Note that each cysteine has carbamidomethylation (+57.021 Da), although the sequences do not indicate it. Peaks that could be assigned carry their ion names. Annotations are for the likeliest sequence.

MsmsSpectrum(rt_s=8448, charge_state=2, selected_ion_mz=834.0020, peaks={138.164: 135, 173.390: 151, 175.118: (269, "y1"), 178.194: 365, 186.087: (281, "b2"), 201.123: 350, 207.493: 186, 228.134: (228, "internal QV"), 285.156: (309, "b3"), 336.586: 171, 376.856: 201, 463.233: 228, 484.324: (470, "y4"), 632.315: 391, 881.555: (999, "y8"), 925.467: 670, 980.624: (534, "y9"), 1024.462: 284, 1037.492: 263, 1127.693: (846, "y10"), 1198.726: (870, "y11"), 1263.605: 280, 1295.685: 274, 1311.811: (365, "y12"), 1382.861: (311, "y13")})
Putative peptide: QGVALAFVGLQVPVLR (confident)
Modified residues: none
Precursor mass error: -2.1 ppm
Explained intensity: 58%
From protein: Sodium-independent sulfate anion transporter (SLC26A11, Q86WA9)
Position in protein: 542-557
Species: Homo sapiens
Precursor neutral mass: 1665.989 Da
Stretches of unproven order: Q1-G2, G9-V12, P13-L15

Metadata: Sample from Homo sapiens. Sample conditions: material: retinal pigment epithelium, organelle-enriched fraction; clinical group: no AMD (Minnesota Grading System stage 1). The proteins had been digested by trypsin. Measurements were performed with Orbitrap Fusion Lumos as the instrument.